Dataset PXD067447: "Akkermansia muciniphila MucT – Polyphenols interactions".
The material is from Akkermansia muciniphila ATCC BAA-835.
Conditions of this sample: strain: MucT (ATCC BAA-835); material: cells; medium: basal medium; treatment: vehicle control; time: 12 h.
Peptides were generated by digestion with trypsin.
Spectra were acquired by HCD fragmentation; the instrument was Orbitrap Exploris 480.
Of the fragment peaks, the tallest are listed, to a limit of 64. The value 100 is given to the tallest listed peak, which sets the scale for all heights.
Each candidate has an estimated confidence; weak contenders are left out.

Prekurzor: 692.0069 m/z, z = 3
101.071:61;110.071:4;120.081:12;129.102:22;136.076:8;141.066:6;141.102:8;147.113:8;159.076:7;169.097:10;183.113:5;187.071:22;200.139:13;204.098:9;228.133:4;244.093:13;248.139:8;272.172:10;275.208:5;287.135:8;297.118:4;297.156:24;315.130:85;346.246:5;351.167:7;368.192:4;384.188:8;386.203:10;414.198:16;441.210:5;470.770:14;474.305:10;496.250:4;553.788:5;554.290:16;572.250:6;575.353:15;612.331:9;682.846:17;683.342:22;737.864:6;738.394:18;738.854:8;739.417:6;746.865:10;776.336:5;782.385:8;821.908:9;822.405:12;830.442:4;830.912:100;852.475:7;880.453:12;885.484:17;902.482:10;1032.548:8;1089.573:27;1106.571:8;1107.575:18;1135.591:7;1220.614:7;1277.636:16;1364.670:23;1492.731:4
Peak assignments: Q immonium at 101.071, F immonium at 120.081, y1-H2O+ at 129.102, Y immonium at 136.076, internal PA-CO at 141.102, y1+ at 147.113, a2+ at 159.076, internal PA at 169.097, b2+ at 187.071, internal AK at 200.139, internal QV at 228.133, internal DQ at 244.093, y2+ at 275.208, a3+ at 287.135, b3-H2O+ at 297.118, internal PAQ at 297.156, b3+ at 315.130, y3+ at 346.246, internal PAQS at 384.188, a4+ at 386.203, b4+ at 414.198, internal PAQSG at 441.210, y5+ at 474.305, internal PAQSGM at 572.250, y6+ at 575.353, y14-H2O++ at 737.864, y14++ at 746.865, y15++ at 782.385, y16-H2O++ at 821.908, y16-NH3++ at 822.405, y16++ at 830.912, y17++ at 880.453, y8+ at 885.484, y9+ at 1032.548, y10+ at 1089.573, y11+ at 1220.614, y12+ at 1277.636, y13+ at 1364.670, y14+ at 1492.731
Candidate peptides:
1) ADQVPAQSGMGFFYTGAAKK (firm)
PTMs: none; Theoretical neutral mass: 2072.9990 Da; Share of listed intensity explained: 74%; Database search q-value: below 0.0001; Protein match: glycine--tRNA ligase (Amuc_1774, B2UMN6); Location: 106-125; Organism: Akkermansia muciniphila; Measured neutral mass: 2072.999 Da; Order not fixed by the main ion series: A1-D2, F13-Y14, G16-A17